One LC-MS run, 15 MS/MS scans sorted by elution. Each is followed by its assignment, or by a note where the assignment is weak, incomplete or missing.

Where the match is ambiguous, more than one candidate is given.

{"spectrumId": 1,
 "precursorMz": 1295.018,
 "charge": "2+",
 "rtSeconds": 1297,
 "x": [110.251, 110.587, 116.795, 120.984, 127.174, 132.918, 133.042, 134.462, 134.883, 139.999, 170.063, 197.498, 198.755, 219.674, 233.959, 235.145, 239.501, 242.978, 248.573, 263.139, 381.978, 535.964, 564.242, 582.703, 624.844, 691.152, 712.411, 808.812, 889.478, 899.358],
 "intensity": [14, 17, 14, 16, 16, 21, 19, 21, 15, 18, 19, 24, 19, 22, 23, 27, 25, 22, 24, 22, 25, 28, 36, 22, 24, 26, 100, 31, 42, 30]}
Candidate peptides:
  YVVGEC[Carbamidomethyl]PHC[Carbamidomethyl]HNEHAYGDQC[Carbamidomethyl]EK | possible
Measured neutral mass: 2588.021 Da
Peak identities: 133.042: Imm-C(cam), 235.145: a2, 263.139: b2, 564.242: y4, 899.358: y7

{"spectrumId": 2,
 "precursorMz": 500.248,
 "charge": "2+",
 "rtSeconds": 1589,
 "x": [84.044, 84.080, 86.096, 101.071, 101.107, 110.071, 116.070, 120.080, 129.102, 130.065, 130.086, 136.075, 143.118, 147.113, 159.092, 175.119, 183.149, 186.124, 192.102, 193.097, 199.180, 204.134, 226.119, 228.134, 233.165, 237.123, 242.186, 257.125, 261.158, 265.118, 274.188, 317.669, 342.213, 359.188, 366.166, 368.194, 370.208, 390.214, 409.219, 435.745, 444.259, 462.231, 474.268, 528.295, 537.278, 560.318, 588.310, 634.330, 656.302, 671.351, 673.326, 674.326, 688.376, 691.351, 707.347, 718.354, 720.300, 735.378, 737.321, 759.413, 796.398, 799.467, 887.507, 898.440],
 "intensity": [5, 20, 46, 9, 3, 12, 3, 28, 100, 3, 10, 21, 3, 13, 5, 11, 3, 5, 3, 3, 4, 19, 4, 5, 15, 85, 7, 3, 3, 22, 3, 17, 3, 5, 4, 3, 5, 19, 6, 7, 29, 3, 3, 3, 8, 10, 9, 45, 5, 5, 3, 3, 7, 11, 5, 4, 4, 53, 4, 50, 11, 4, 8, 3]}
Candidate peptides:
  TYTPQSFR | confident
Measured neutral mass: 998.481 Da
Peak identities: 84.044: Imm-Q-17, 101.071: Imm-Q, 120.080: Imm-F, 136.075: Imm-Y, 175.119: y1, 237.123: a2, 265.118: b2, 317.669: y5(2+), 359.188: y6-18(2+), 366.166: b3, 368.194: y6(2+), 409.219: y3, 537.278: y4, 634.330: y5, 718.354: y6-17, 735.378: y6, 898.440: y7

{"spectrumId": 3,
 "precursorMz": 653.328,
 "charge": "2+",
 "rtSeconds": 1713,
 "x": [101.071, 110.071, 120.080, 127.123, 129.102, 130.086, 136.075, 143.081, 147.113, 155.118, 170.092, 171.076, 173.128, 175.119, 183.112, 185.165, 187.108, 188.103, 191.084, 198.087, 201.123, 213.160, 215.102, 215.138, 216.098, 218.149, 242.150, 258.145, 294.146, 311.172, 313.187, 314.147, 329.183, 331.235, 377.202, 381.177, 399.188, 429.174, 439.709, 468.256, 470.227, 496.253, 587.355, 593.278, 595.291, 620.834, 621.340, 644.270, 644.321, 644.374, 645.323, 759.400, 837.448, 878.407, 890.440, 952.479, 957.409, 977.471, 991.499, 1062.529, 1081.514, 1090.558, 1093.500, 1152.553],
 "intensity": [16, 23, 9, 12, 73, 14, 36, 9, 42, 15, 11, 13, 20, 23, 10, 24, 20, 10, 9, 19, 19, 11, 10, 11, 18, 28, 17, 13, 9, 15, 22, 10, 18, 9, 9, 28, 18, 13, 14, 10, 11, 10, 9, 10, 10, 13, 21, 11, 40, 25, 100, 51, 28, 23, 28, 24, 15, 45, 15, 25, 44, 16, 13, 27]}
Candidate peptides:
  QSLSMDGQQIAK | confident
Measured neutral mass: 1304.641 Da
Peak identities: 101.071: a1, 129.102: y1-18, 130.086: y1-17, 147.113: y1, 188.103: a2, 198.087: b2-18, 201.123: y2-17, 216.098: b2, 218.149: y2, 311.172: b3-18, 313.187: internal-QIA, 314.147: internal-GQQ, 329.183: b3, 331.235: y3, 399.188: b4-17, 429.174: internal-DGQQ, 587.355: y5, 644.270: b6-18, 644.321: p-18(2+), 644.374: y6, 759.400: y7, 890.440: y8, 957.409: b9-18, 977.471: y9, 1090.558: y10

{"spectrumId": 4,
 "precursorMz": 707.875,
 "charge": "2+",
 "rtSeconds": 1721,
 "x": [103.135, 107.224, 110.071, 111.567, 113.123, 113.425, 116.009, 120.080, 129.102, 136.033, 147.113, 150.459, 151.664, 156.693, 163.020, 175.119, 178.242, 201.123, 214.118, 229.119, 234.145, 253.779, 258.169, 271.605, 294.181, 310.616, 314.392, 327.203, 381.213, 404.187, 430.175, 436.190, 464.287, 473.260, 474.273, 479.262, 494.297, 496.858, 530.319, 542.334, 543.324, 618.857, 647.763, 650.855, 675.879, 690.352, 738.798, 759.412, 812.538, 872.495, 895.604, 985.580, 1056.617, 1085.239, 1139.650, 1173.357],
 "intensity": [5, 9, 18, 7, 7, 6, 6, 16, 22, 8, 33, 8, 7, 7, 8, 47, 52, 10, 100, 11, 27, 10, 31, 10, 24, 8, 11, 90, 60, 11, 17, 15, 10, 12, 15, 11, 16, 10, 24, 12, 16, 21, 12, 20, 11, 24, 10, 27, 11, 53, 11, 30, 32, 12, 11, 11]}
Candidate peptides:
  NPM[Oxidation]AILNLKNDR | confident
Measured neutral mass: 1413.735 Da
Peak identities: 175.119: y1, 404.187: y3, 430.175: b4, 479.262: b5-64, 618.857: y11-64(2+), 650.855: y11(2+), 675.879: p-64(2+), 759.412: y6, 872.495: y7, 985.580: y8, 1056.617: y9, 1139.650: y10-64

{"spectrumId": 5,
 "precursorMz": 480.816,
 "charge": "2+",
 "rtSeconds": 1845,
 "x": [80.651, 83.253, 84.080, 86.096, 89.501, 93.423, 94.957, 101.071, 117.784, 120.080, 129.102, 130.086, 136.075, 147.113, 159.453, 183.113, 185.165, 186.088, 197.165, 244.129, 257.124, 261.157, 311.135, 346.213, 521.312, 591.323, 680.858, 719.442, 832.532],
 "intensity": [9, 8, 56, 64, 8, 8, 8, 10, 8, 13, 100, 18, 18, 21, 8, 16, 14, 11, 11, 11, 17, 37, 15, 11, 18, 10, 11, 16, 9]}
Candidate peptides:
  KIVNIVFK | probable
Taxon: Prevotella intermedia
Measured neutral mass: 959.617 Da
Peak identities: 84.080: Imm-K-17, 86.096: Imm-L/I, 120.080: Imm-F, 129.102: y1-18, 130.086: y1-17, 147.113: y1, 719.442: y6, 832.532: y7

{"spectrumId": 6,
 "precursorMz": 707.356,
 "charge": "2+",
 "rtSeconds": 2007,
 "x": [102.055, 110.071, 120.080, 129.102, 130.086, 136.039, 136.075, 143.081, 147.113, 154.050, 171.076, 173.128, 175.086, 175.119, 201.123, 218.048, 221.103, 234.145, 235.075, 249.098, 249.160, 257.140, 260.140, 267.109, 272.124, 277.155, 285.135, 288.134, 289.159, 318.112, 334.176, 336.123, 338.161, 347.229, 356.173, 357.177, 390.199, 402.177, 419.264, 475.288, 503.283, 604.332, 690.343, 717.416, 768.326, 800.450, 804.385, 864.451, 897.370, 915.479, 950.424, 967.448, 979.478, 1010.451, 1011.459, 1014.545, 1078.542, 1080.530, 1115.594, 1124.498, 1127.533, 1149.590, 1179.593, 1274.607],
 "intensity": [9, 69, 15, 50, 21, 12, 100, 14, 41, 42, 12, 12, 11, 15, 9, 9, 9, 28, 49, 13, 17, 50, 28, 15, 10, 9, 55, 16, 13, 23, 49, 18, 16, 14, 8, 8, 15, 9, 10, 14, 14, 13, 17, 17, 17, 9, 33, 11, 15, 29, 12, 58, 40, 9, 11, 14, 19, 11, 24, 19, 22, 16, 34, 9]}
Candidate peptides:
  LGYIYNSNDNLK | probable
Measured neutral mass: 1412.697 Da
Peak identities: 129.102: y1-18, 130.086: y1-17, 136.075: Imm-Y, 147.113: y1, 334.176: b3, 690.343: y6, 804.385: y7, 950.424: y8-17, 967.448: y8, 1080.530: y9
Likely interfering peptide: SM[Oxidation]TVDM[Oxidation]LEQLSK (2+), giving 234.145: y2, 235.075: b2, 336.123: b3, 347.229: y3, 475.288: y4, 604.332: y5, 717.416: y6, 864.451: y7, 979.478: y8, 1078.542: y9, 1179.593: y10

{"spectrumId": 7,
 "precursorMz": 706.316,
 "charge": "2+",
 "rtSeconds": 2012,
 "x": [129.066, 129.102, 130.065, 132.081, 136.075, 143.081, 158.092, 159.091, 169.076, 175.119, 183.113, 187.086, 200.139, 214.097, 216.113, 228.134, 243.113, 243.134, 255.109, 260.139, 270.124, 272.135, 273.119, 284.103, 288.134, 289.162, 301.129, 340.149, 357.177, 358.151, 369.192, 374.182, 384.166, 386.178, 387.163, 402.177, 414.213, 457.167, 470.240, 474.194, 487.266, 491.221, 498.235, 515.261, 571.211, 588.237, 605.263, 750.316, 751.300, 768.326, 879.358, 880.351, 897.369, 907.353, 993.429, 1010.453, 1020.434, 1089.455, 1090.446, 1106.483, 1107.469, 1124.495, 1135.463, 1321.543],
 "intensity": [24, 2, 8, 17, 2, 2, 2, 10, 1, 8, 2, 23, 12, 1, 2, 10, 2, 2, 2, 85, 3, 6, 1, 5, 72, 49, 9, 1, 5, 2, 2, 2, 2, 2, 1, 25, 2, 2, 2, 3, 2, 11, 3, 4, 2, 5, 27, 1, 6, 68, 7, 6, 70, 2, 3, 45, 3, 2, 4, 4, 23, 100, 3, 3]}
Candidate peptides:
  TWNLEYNSDNR | confident
Measured neutral mass: 1410.617 Da
Peak identities: 136.075: Imm-Y, 158.092: y1-17, 159.091: Imm-W, 175.119: y1, 200.139: internal-NL-28, 228.134: internal-NL, 243.134: internal-LE, 260.139: a2, 270.124: b2-18, 272.135: y2-17, 288.134: b2, 289.162: y2, 301.129: internal-WN, 357.177: internal-NLE, 374.182: a3, 384.166: b3-18, 386.178: y3-18, 387.163: y3-17, 402.177: b3, 414.213: internal-WNL, 474.194: y4-17, 487.266: a4, 491.221: y4, 498.235: b4-17, 515.261: b4, 588.237: y5-17, 605.263: y5, 750.316: y6-18, 751.300: y6-17, 768.326: y6, 879.358: y7-18, 880.351: y7-17, 897.369: y7, 993.429: y8-17, 1010.453: y8, 1106.483: y9-18, 1107.469: y9-17, 1124.495: y9

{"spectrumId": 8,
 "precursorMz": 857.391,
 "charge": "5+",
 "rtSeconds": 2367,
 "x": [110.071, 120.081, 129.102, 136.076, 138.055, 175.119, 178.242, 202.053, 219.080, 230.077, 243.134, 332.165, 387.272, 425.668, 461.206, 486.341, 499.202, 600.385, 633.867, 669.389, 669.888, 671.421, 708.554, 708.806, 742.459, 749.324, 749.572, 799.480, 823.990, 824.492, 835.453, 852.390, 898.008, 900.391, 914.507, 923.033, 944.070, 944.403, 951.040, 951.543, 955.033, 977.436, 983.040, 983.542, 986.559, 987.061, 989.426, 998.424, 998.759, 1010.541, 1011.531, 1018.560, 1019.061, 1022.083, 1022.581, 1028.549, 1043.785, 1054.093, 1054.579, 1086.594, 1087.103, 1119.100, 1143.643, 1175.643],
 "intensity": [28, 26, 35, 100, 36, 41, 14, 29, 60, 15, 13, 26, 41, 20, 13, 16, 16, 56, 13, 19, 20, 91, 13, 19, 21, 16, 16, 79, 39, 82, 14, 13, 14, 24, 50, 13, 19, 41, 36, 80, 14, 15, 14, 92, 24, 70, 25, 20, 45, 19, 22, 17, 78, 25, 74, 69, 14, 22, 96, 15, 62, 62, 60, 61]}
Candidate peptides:
  GEHM[Oxidation]NHQFYDNEQDKIHQHFFMYYVNDGAANVLVR | probable
Taxon: Prevotella intermedia
Measured neutral mass: 4281.919 Da
Peak identities: 110.071: Imm-H, 120.081: Imm-F, 136.076: Imm-Y, 175.119: y1, 387.272: y3, 425.668: b7(2+), 486.341: y4, 499.202: b8(2+), 600.385: y5, 671.421: y6, 742.459: y7, 799.480: y8, 900.391: b21(3+), 914.507: y9, 944.070: b22(3+), 944.403: b22(3+) isotope, 998.424: b23(3+), 998.759: b23(3+) isotope, 1010.541: y10-18, 1011.531: y10-17, 1028.549: y10

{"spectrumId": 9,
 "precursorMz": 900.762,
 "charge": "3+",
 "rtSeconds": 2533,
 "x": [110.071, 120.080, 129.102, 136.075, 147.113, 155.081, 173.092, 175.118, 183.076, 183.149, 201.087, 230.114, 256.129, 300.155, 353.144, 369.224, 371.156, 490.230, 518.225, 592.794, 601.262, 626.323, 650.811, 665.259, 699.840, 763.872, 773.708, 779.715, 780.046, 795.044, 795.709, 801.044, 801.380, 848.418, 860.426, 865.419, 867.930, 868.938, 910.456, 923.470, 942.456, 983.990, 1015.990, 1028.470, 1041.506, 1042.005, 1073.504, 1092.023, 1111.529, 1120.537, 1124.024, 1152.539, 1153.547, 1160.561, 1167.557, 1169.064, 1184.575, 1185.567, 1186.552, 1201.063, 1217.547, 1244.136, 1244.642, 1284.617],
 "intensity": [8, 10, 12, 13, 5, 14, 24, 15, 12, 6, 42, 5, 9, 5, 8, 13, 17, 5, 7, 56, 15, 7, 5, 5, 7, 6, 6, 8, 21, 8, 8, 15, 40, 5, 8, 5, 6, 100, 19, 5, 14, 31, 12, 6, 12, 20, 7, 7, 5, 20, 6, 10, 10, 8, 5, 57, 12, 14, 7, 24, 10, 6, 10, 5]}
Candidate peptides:
  EAVPGTDFM[Oxidation]PLQVDYREQYAAAGR | confident
Taxon: Prevotella intermedia
Measured neutral mass: 2699.264 Da
Peak identities: 120.080: Imm-F, 136.075: Imm-Y, 155.081: internal-PG, 173.092: a2, 175.118: y1, 183.076: b2-18, 201.087: b2, 256.129: internal-PGT, 300.155: b3, 371.156: internal-PGTD, 518.225: internal-PGTDF, 592.794: y10(2+), 665.259: internal-PGTDFM[Oxidation], 699.840: y12(2+), 763.872: y13(2+), 801.044: y21(3+), 801.380: y21(3+) isotope, 860.426: y15-17(2+), 865.419: y8, 868.938: y15(2+), 910.456: y16-64(2+), 942.456: y16(2+), 983.990: y17-64(2+), 1015.990: y17(2+), 1041.506: y18-64(2+), 1042.005: y18-64(2+) isotope, 1073.504: y18(2+), 1092.023: y19-64(2+), 1120.537: y20-64(2+), 1124.024: y19(2+), 1152.539: y20(2+), 1167.557: y10-17, 1169.064: y21-64(2+), 1184.575: y10, 1201.063: y21(2+)

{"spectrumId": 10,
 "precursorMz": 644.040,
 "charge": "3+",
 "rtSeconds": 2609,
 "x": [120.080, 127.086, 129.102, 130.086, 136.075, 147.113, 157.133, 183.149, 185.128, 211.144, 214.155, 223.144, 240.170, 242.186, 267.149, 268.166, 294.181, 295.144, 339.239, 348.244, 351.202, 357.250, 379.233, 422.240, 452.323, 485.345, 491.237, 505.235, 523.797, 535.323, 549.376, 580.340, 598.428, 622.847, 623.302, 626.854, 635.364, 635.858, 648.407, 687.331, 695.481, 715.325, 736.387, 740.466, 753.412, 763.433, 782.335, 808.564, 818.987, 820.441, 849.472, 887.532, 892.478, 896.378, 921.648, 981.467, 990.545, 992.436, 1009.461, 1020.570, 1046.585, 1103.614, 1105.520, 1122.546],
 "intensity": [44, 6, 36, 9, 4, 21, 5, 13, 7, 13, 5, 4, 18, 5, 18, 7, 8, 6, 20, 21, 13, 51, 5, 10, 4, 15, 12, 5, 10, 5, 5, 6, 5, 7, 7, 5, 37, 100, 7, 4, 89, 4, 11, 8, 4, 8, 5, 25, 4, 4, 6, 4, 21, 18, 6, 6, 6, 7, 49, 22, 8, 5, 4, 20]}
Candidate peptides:
  FFDDKENLIIPIKPLK | confident
Measured neutral mass: 1929.098 Da
Peak identities: 120.080: Imm-F, 129.102: y1-18, 130.086: y1-17, 147.113: y1, 183.149: internal-IP-28, 211.144: internal-IP, 242.186: y2-18, 267.149: a2, 295.144: b2, 339.239: y3-18, 348.244: y6(2+), 357.250: y3, 452.323: internal-IPIK, 485.345: y4, 505.235: b8(2+), 549.376: internal-PIKPL, 598.428: y5, 695.481: y6, 782.335: b6, 808.564: y7, 896.378: b7, 921.648: y8, 981.467: a8, 992.436: b8-17, 1009.461: b8, 1105.520: b9-17, 1122.546: b9

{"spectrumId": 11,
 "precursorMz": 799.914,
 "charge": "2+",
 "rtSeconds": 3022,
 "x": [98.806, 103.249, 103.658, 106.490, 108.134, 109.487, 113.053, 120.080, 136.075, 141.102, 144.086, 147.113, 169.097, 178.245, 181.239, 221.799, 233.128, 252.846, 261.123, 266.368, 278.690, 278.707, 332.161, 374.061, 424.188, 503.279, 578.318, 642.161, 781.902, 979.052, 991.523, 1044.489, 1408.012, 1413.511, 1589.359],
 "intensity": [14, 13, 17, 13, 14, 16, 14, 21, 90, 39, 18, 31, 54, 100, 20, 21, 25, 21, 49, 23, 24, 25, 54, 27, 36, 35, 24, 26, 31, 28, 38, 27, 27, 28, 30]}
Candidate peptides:
  APYYLNNIFDQLK | probable
Taxon: Prevotella intermedia
Measured neutral mass: 1597.813 Da
Peak identities: 120.080: Imm-F, 136.075: Imm-Y, 141.102: a2, 147.113: y1, 169.097: b2, 332.161: b3, 424.188: internal-PYY, 503.279: y4, 991.523: y8

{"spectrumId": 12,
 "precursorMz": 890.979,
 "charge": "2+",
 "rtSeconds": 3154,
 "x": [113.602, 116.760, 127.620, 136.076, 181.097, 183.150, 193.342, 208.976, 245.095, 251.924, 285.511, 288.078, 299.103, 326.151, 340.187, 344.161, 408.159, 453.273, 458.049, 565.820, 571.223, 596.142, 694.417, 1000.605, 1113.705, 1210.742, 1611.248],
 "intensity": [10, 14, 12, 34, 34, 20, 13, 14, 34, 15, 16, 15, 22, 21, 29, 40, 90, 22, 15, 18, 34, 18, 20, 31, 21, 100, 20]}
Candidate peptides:
  M[Oxidation]PYYPIELLQVATVK | possible
  M[Oxidation]PYYPLELLQVATVK | possible
Leucine and isoleucine cannot be told apart here.
Measured neutral mass: 1779.943 Da
Peak identities, taking the likeliest candidate: 136.076: Imm-Y, 181.097: b2-64, 245.095: b2, 340.187: internal-PIE, 344.161: b3-64, 408.159: b3, 453.273: internal-PIEL, 571.223: b4, 694.417: internal-PIELLQ, 1000.605: y9, 1210.742: y11

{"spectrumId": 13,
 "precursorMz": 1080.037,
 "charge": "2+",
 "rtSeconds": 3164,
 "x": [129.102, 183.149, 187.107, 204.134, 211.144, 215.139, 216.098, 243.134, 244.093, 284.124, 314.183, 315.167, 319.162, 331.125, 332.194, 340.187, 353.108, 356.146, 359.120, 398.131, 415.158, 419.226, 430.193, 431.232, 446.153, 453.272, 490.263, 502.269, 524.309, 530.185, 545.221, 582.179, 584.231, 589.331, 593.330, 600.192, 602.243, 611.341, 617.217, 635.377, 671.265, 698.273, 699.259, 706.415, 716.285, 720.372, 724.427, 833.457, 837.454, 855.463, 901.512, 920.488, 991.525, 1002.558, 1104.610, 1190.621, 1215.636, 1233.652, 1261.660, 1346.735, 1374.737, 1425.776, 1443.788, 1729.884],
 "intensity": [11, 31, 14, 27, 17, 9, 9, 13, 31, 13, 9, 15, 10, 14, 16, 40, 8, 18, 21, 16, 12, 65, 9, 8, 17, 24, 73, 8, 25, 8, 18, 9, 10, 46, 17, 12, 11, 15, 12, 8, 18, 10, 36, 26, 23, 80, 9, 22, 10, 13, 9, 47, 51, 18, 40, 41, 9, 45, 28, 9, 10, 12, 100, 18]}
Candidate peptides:
  VSDQDGNPIELASIMVASQGK | confident
Measured neutral mass: 2158.059 Da
Peak identities: 129.102: y1-18, 183.149: internal-PI-28, 187.107: b2, 204.134: y2, 211.144: internal-PI, 215.139: internal-IE-28, 216.098: internal-SQ, 243.134: internal-IE, 244.093: internal-DQ, 284.124: b3-18, 314.183: y3-18, 315.167: y3-17, 331.125: internal-SDQ, 332.194: y3, 340.187: internal-PIE, 359.120: internal-DQD, 415.158: internal-QDGN, 419.226: y4, 430.193: b4, 431.232: internal-SIMV, 446.153: internal-SDQD, 453.272: internal-PIEL, 490.263: y5, 524.309: internal-PIELA, 545.221: b5, 584.231: b6-18, 589.331: y6, 602.243: b6, 611.341: internal-PIELAS, 698.273: b7-18, 699.259: b7-17, 716.285: b7, 720.372: y7, 833.457: y8, 920.488: y9, 991.525: y10, 1104.610: y11, 1215.636: y12-18, 1233.652: y12, 1346.735: y13, 1425.776: y14-18, 1443.788: y14, 1729.884: y17

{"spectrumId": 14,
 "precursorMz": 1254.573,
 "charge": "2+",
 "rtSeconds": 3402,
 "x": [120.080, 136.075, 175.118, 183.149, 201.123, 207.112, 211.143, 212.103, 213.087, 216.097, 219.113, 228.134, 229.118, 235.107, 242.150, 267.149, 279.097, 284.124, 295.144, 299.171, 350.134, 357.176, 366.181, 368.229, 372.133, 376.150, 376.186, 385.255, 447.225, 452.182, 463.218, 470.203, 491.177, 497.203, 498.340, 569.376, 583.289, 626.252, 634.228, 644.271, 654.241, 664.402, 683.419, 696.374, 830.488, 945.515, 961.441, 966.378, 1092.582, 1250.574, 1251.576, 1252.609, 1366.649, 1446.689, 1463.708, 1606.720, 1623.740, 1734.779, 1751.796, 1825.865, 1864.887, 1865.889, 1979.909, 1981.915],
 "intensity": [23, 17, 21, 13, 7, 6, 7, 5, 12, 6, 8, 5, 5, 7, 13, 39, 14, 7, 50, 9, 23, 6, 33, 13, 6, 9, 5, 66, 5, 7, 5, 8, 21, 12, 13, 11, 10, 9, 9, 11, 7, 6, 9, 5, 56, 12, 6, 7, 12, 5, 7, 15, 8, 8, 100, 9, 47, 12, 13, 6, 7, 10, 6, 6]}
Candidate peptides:
  FFAYDLQC[Carbamidomethyl]PNC[Carbamidomethyl]FDFNALPIR | confident
Taxon: Prevotella intermedia
Measured neutral mass: 2507.131 Da
Peak identities: 120.080: Imm-F, 136.075: Imm-Y, 175.118: y1, 183.149: internal-LP-28, 201.123: internal-DL-28, 207.112: internal-AY-28, 211.143: internal-LP, 212.103: internal-PN, 219.113: internal-FA, 229.118: internal-DL, 235.107: internal-AY, 242.150: internal-LQ, 267.149: a2, 279.097: internal-YD, 295.144: b2, 299.171: internal-NAL, 350.134: internal-AYD, 357.176: internal-DLQ, 366.181: b3, 368.229: y3-17, 372.133: internal-C[Carbamidomethyl]PN, 385.255: y3, 463.218: internal-AYDL, 497.203: internal-FAYD, 498.340: y4, 569.376: y5, 634.228: internal-PNC[Carbamidomethyl]FD, 644.271: b5, 683.419: y6, 830.488: y7, 945.515: y8, 1092.582: y9, 1252.609: y10, 1366.649: y11, 1446.689: y12-17, 1463.708: y12, 1606.720: y13-17, 1623.740: y13, 1734.779: y14-17, 1751.796: y14, 1864.887: y15, 1865.889: y15 isotope, 1979.909: y16

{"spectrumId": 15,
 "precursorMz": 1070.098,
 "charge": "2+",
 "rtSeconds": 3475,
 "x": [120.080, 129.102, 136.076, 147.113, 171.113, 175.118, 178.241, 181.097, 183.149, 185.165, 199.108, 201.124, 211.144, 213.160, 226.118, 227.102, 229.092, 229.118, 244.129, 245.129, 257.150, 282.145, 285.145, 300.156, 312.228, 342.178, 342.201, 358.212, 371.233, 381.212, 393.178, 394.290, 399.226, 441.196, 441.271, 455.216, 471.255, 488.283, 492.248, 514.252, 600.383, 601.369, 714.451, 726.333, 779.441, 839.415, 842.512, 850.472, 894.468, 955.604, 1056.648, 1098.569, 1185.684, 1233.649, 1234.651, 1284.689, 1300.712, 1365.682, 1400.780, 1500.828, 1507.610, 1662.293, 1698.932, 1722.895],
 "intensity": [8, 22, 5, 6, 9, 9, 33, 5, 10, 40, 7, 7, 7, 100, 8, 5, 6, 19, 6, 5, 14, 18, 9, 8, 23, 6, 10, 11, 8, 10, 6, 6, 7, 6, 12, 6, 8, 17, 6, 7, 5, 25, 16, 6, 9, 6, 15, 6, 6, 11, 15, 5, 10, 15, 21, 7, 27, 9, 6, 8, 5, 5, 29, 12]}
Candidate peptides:
  VLVEPTTVDETLQILNNIK | confident
Measured neutral mass: 2138.181 Da
Peak identities: 129.102: y1-18, 147.113: y1, 171.113: internal-PT-28, 181.097: internal-PT-18, 185.165: a2, 199.108: internal-PT, 201.124: internal-TV, 213.160: b2, 227.102: internal-EP, 229.092: internal-NN, 229.118: internal-VE, 282.145: internal-PTT-18, 300.156: internal-PTT, 312.228: b3, 342.178: internal-LNN, 342.201: internal-LVE, 399.226: internal-PTTV, 441.271: b4, 471.255: y4-17, 488.283: y4, 514.252: internal-PTTVD, 601.369: y5, 714.451: y6, 842.512: y7, 955.604: y8, 1056.648: y9, 1185.684: y10, 1300.712: y11, 1500.828: y13, 1698.932: y15

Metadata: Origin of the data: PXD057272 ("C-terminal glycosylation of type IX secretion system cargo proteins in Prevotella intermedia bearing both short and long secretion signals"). Sample organism: Prevotella intermedia ATCC 25611 = DSM 20706. Recorded for this sample: strain: ATCC 25611; medium: brain-heart infusion and tryptic soy broth with hemin, vitamin K and cysteine; time: 24 h growth. Protease for the digest: trypsin. Data were collected on Orbitrap Fusion Lumos.